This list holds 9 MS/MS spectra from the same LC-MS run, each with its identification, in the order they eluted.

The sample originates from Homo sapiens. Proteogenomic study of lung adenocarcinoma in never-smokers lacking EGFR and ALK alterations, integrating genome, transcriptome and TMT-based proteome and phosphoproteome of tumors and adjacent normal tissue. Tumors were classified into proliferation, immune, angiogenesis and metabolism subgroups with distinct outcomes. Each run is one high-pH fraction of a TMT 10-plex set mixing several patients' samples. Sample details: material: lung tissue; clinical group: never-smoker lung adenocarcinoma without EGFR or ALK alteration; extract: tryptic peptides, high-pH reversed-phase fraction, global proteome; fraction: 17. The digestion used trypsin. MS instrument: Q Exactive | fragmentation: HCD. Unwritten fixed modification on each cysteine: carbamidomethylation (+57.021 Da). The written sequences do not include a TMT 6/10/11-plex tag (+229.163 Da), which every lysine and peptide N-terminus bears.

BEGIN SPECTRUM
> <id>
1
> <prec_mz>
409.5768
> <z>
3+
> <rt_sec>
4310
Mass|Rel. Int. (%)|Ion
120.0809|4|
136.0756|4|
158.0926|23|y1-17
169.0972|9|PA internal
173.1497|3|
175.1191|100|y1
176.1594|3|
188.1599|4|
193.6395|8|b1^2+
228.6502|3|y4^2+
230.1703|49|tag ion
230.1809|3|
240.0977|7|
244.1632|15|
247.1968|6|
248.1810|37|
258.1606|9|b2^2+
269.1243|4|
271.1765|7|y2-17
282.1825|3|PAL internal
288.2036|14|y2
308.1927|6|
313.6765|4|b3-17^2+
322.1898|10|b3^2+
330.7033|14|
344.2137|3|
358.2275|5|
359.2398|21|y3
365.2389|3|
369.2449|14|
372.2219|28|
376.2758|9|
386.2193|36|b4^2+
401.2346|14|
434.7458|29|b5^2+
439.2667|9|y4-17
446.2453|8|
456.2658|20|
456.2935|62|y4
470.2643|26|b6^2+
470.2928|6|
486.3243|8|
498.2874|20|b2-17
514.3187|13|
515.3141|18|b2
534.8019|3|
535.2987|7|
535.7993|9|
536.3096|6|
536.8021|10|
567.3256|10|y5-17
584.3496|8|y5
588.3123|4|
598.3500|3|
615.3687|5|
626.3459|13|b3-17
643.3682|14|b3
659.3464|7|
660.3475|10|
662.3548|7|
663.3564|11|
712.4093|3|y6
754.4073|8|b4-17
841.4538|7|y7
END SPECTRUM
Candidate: REQQPALR
Assignment confidence: confident
Also possible: none
Monoisotopic mass: 1225.7094 Da | Explained intensity: 62% | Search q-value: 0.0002

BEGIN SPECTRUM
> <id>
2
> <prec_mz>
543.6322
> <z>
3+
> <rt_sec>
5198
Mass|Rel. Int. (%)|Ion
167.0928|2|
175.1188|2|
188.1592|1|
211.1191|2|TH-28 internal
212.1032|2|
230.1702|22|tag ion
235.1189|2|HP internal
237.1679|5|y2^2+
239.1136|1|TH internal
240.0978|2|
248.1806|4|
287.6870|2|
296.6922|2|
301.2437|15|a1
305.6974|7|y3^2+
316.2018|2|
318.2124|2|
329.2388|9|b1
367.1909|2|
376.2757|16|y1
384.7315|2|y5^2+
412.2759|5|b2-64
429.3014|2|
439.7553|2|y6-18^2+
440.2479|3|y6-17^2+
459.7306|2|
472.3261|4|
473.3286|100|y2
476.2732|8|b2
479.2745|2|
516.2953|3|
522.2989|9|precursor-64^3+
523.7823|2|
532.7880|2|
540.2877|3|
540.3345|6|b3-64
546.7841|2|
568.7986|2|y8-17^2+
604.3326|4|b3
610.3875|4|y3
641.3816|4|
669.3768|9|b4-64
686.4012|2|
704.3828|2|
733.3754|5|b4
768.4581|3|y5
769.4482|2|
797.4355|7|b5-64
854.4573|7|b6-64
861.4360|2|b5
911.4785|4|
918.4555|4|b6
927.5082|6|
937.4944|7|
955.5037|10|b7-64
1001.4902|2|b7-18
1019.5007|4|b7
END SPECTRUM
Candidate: VM[+15.9949]QEQGTHPK
Assignment confidence: confident
Also possible: none
Monoisotopic mass: 1627.8758 Da | Explained intensity: 80% | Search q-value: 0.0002

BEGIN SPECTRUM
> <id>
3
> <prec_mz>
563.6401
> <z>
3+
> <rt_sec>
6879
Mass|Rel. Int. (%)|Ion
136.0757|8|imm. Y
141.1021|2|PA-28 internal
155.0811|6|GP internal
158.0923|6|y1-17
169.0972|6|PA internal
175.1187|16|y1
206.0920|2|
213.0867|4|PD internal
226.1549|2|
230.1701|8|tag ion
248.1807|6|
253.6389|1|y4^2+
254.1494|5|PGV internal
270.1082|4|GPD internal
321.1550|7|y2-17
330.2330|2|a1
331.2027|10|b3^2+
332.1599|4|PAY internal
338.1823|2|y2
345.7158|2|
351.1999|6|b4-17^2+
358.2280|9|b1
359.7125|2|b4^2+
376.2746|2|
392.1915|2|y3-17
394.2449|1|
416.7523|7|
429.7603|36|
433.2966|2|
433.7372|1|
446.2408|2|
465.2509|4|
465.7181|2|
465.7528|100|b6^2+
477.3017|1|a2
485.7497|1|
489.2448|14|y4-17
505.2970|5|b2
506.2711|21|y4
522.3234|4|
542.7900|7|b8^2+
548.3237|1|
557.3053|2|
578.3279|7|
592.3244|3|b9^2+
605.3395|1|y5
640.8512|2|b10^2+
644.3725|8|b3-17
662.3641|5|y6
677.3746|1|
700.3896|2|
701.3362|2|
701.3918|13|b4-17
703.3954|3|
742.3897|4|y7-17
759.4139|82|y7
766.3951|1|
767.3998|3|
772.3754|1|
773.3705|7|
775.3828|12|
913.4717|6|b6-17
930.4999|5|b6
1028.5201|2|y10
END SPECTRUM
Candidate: QFRGPDPGVPAYR
Assignment confidence: confident
Also possible: none
Monoisotopic mass: 1687.8997 Da | Explained intensity: 77% | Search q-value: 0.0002

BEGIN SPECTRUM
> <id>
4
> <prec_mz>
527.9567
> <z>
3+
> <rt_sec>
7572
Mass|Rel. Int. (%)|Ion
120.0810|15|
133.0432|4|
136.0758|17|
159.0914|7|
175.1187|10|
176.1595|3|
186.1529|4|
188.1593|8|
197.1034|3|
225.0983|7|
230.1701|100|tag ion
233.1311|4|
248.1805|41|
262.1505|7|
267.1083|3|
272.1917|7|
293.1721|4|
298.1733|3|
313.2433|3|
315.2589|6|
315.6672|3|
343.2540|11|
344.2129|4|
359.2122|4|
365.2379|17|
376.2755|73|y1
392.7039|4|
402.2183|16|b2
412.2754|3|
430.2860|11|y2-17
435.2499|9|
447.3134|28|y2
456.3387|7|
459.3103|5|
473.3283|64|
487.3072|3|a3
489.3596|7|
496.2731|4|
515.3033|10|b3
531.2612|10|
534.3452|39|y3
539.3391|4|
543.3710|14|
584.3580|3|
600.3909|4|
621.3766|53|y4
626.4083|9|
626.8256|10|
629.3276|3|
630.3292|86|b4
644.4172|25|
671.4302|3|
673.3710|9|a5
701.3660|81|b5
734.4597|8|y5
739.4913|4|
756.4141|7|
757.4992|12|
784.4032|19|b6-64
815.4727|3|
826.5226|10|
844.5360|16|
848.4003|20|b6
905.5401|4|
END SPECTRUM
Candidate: GDIDAM[+15.9949]ISSAK
Assignment confidence: confident
Also possible: none
Monoisotopic mass: 1580.8486 Da | Explained intensity: 56% | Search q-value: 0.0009

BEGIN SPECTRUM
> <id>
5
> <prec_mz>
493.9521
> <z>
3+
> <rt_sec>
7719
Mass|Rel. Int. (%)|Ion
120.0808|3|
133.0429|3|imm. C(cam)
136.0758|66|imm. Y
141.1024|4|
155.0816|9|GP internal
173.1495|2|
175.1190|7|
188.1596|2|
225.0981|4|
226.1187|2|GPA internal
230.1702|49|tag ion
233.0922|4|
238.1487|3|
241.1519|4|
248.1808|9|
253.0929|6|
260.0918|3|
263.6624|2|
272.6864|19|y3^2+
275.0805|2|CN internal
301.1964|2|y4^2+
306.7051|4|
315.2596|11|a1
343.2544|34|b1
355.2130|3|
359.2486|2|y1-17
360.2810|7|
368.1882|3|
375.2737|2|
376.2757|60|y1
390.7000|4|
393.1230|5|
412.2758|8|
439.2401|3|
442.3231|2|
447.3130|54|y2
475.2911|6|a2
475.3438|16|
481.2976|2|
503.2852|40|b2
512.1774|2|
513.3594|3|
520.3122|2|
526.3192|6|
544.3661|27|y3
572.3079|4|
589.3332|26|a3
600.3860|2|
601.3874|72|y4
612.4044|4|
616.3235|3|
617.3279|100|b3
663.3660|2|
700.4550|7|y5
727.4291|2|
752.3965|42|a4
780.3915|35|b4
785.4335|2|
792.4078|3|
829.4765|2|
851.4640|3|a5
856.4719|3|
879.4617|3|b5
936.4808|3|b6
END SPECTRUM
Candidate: ICNYVGPAK
Assignment confidence: confident
Also possible: none
Monoisotopic mass: 1478.8321 Da | Explained intensity: 81% | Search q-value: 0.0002

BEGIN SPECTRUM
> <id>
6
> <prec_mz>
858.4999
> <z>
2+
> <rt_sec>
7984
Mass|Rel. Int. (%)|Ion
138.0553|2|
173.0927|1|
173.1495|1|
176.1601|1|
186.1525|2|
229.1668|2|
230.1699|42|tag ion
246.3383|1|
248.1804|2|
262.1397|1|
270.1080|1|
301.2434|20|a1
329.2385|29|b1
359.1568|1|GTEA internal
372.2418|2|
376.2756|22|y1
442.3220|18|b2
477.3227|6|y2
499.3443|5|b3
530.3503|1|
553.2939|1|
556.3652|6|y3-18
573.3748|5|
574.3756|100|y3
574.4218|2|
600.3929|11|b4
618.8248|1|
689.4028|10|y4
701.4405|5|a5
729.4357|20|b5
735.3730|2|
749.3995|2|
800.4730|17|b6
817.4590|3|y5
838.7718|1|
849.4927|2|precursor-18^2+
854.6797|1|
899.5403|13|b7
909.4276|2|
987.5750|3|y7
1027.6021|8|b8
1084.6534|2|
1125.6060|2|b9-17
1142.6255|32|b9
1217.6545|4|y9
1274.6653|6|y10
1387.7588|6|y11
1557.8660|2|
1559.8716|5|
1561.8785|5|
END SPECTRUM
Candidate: VLGTEAVQDPTK
Assignment confidence: confident
Also possible: none
Monoisotopic mass: 1714.9871 Da | Explained intensity: 89% | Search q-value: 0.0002

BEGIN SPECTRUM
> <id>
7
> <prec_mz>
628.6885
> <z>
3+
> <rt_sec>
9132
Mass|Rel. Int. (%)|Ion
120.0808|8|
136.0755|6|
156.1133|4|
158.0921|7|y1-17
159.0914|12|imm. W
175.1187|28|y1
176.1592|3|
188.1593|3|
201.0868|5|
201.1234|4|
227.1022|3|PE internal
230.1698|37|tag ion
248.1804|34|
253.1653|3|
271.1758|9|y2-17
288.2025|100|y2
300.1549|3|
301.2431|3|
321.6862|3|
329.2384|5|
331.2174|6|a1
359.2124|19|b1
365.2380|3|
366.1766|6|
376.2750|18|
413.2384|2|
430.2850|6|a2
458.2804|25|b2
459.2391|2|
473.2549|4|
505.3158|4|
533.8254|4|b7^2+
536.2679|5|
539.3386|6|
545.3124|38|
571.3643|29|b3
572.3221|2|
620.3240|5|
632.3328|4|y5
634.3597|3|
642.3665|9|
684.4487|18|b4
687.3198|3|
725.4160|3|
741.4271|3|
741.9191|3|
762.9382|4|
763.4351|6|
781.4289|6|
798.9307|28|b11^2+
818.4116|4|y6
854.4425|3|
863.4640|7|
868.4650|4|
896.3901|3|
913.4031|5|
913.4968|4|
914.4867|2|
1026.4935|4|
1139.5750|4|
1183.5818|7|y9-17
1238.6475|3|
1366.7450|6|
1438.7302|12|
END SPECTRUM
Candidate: EVILPERWTQDLR
Assignment confidence: confident
Also possible: none
Monoisotopic mass: 1883.0468 Da | Explained intensity: 55% | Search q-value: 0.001

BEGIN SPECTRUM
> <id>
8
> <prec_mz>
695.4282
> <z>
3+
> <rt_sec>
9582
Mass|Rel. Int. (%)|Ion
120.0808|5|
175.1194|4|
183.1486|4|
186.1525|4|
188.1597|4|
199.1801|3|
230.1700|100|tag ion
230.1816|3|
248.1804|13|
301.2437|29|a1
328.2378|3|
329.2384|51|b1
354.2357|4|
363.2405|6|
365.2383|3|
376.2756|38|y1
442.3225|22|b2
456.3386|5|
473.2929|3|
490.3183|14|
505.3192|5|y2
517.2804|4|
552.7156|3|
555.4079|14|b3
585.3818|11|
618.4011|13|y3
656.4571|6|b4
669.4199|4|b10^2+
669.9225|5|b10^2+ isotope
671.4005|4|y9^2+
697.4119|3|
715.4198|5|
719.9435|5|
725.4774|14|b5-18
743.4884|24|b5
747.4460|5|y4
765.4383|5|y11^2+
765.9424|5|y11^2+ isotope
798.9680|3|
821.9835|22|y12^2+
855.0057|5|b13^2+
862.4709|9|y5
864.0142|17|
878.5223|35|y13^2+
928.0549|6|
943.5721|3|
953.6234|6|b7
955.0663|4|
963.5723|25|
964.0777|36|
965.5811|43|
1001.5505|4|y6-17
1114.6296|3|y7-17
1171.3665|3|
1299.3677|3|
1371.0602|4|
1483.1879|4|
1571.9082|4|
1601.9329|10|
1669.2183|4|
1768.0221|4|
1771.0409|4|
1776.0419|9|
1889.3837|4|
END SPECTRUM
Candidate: VILTSPLIRDELEK
Assignment confidence: confident
Also possible: none
Monoisotopic mass: 2083.2658 Da | Explained intensity: 59% | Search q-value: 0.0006

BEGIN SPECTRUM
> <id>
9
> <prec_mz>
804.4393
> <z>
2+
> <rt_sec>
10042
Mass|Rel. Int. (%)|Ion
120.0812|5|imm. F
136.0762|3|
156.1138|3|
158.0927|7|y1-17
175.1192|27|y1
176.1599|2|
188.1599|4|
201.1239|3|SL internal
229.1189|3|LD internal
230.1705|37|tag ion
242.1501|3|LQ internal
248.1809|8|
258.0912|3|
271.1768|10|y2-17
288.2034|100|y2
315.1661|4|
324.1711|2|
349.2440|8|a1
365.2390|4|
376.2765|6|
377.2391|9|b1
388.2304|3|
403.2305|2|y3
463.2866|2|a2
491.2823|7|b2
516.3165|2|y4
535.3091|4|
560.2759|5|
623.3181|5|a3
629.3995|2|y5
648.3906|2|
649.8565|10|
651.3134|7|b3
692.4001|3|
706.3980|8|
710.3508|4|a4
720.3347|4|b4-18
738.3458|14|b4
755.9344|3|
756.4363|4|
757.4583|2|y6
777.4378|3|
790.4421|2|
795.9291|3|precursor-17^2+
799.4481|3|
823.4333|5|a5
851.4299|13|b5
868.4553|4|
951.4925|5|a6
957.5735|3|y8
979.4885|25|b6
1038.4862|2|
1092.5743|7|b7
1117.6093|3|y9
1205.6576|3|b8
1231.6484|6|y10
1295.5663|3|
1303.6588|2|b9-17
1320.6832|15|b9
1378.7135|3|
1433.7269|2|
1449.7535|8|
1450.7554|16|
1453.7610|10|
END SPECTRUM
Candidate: FNCSLQILDLR
Assignment confidence: confident
Also possible: none
Monoisotopic mass: 1606.8704 Da | Explained intensity: 72% | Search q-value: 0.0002